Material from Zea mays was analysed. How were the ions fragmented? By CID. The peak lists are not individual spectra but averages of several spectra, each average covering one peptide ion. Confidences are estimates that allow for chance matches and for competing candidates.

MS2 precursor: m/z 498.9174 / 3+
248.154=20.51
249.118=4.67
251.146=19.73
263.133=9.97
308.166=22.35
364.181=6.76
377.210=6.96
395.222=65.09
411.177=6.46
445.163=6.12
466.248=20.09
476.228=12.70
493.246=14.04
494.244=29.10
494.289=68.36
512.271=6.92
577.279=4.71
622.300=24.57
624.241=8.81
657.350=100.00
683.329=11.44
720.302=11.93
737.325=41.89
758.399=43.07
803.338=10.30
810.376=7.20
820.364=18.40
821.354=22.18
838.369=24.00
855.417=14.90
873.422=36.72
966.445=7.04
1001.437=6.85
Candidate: LHGWQDTYVFTK
ID confidence: 99%
Monoisotopic mass: 1493.7303 Da
Stretches of unproven order: L1-H2, T11-K12
Assigned peaks:
248.154=20.51 (y2)
249.118=4.67 (int FT)
251.146=19.73 (b2)
263.133=9.97 (int YV)
308.166=22.35 (b3)
364.181=6.76 (int TYV)
377.210=6.96 (y3-H2O)
395.222=65.09 (y3)
411.177=6.46 (b7-NH3^2+)
445.163=6.12 (unknown)
466.248=20.09 (a4)
476.228=12.70 (b4-H2O)
493.246=14.04 (unknown)
494.244=29.10 (b4)
494.289=68.36 (y4)
512.271=6.92 (unknown)
577.279=4.71 (unknown)
622.300=24.57 (b5)
624.241=8.81 (unknown)
657.350=100.00 (y5)
683.329=11.44 (unknown)
720.302=11.93 (b6-NH3)
737.325=41.89 (b6)
758.399=43.07 (y6)
803.338=10.30 (unknown)
810.376=7.20 (a7)
820.364=18.40 (b7-H2O)
821.354=22.18 (unknown)
838.369=24.00 (b7)
855.417=14.90 (y7-H2O)
873.422=36.72 (y7)
966.445=7.04 (unknown)
1001.437=6.85 (b8)